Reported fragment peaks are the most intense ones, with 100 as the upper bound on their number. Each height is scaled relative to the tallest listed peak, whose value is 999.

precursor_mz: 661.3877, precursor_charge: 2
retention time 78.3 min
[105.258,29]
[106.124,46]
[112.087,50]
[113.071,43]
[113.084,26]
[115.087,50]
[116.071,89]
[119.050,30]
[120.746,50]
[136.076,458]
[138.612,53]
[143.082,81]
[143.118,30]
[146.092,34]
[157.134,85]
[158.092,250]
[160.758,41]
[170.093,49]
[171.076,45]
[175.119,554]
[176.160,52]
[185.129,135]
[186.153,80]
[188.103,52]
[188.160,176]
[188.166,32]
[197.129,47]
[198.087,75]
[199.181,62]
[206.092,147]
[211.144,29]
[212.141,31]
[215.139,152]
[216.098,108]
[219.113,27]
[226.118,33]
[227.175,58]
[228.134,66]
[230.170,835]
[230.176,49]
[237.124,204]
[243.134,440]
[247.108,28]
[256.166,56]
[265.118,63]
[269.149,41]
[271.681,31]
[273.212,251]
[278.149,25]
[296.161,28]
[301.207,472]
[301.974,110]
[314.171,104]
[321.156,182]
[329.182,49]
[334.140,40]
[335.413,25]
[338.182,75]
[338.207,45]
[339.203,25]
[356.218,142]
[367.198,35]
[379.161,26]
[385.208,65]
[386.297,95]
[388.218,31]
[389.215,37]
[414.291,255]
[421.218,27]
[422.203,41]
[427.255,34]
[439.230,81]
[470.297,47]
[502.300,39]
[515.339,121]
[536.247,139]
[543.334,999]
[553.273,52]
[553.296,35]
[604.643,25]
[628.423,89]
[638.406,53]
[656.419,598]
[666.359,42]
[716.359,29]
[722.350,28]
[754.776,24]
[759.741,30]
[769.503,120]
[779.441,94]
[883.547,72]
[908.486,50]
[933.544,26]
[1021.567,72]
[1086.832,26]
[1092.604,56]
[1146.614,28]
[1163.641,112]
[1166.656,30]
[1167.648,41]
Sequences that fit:
  [+229.1629]-AIELINTYR	0.99
Mods: a TMT 6/10/11-plex tag on the N-terminus
Calculated monoisotopic mass: 1320.7604 Da
Precursor error: +0.3 ppm
Explained intensity: 73%
Backbone bonds with an ion: 8 of 8
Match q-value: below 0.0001
Order not shown by the fragments: none
Fragment matches:
m/z 112.087: imm R-NH3
m/z 136.076: imm Y
m/z 158.092: y1-NH3
m/z 175.119: y1
m/z 188.103: int(NT-CO)
m/z 198.087: int(NT-H2O)
m/z 199.181: int(LI-CO)
m/z 215.139: int(IE-CO)
m/z 216.098: int(NT)
m/z 227.175: int(LI)
m/z 228.134: int(IN)
m/z 230.170: tag ion
m/z 237.124: int(TY-CO)
m/z 243.134: int(IE)
m/z 247.108: int(TY-H2O)
m/z 265.118: int(TY)
m/z 273.212: a1
m/z 301.207: b1
m/z 321.156: y2-NH3
m/z 329.182: int(INT)
m/z 338.182: y2
m/z 338.207: int(IEL-H2O)
m/z 356.218: int(IEL)
m/z 379.161: int(NTY)
m/z 386.297: a2
m/z 414.291: b2
m/z 421.218: y3-H2O
m/z 422.203: y3-NH3
m/z 439.230: y3
m/z 515.339: a3
m/z 536.247: y4-NH3
m/z 543.334: b3
m/z 553.273: y4
m/z 628.423: a4
m/z 638.406: b4-H2O
m/z 656.419: b4
m/z 666.359: y5
m/z 769.503: b5
m/z 779.441: y6
m/z 883.547: b6
m/z 908.486: y7
m/z 1021.567: y8

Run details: Origin (species): Drosophila melanogaster. Sample details: material: whole embryos; time: 3-5 h after egg laying (post-MZT); extract: iPOND streptavidin pull-down of EdU-labelled nascent chromatin; multiplexed conditions: EdU pulse and thymidine chase replicates. The enzyme used for digestion was trypsin. The experiment used HCD for fragmentation.